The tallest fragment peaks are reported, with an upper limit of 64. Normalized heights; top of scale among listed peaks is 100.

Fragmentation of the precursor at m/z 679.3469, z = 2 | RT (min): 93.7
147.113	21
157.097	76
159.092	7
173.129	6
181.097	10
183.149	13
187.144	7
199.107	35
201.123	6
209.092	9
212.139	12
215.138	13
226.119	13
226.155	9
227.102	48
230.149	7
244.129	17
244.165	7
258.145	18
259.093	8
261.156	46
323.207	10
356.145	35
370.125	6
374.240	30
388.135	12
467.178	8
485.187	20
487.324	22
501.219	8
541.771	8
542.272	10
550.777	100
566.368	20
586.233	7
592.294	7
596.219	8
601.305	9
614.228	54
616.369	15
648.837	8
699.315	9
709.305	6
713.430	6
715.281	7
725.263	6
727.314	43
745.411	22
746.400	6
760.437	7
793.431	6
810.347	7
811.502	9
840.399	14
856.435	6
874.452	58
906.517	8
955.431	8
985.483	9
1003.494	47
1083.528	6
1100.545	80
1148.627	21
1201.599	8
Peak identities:
147.113,y1
261.156,y2
374.240,y3
487.324,y4
616.369,y5
745.411,y6
874.452,y7
1003.494,y8
1100.545,y9
550.777,y9^2
1201.599,y10
601.305,y10^2
157.097,b1
258.145,b2
244.129,y2-NH3
856.435,y7-H2O
985.483,y8-H2O
1083.528,y9-NH3
541.771,y9-H2O^2
592.294,y10-H2O^2
230.149,a2
181.097,int(TP-H2O)
199.107,int(TP)
209.092,int(PE-H2O)
227.102,int(PE)
259.093,int(EE)
356.145,int(PEE)
370.125,int(EEE-H2O)
388.135,int(EEE)
485.187,int(PEEE)
501.219,int(EEEI)
614.228,int(PEEEE)
727.314,int(PEEEEI)
542.272,y9-H2O^2+i
Likeliest peptide: [Carbamyl]-LTPEEEEILNK
ID confidence: fairly confident, 90%
Formula: C58H96N14O23; Monoisotopic mass: 1356.6773 Da; Explained intensity: 77%; Order taken from the database: none

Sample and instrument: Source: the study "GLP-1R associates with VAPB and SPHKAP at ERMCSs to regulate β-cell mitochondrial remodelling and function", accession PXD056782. The sample was prepared from Rattus norvegicus. Digested with trypsin. Which instrument and fragmentation? Q Exactive and HCD.